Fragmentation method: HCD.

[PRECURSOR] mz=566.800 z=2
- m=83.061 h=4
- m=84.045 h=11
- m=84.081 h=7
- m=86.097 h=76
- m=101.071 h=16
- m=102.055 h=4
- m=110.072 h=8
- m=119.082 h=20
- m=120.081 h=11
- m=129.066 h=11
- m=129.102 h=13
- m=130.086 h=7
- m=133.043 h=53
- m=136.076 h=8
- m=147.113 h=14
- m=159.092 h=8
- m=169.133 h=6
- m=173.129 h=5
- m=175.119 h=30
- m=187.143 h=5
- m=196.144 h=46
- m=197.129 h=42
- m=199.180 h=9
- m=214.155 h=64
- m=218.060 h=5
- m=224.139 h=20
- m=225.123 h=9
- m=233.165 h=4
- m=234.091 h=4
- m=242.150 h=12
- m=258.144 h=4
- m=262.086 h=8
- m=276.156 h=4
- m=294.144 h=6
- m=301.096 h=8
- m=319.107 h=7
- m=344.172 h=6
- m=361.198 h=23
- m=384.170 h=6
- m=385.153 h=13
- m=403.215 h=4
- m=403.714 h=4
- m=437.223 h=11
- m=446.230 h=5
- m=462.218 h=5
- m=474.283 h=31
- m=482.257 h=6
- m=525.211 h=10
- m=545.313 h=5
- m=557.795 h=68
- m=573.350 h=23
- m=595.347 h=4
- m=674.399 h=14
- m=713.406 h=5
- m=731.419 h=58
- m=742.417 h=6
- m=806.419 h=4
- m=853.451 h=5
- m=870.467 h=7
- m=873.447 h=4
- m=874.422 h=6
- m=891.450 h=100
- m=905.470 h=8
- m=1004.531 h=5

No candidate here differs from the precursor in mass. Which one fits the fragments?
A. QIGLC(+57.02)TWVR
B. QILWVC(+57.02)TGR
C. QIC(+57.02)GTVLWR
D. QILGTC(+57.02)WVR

C.

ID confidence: very high
Peak labels: imm. Q-NH3 (84.05) | imm. L/I (86.10) | a(1) (101.07) | imm. C(cam) (133.04) | imm. W (159.09) | y(1) (175.12) | a(2) (214.16) | int(C(+57.02)G) (218.06) | b(2)-H2O (224.14) | b(2)-NH3 (225.12) | b(2) (242.15) | int(GTV) (258.14) | int(C(+57.02)GT-H2O) (301.10) | int(C(+57.02)GT) (319.11) | y(2)-NH3 (344.17) | y(2) (361.20) | b(3)-H2O (384.17) | b(3)-NH3 (385.15) | y(7)-H2O(2+) (437.22) | y(7)(2+) (446.23) | y(3) (474.28) | precursor-H2O(2+) (557.80) | y(4) (573.35) | y(5) (674.40) | y(6)-H2O (713.41) | y(6) (731.42) | y(7)-H2O (873.45) | y(7)-NH3 (874.42) | y(7) (891.45) | y(8) (1004.53)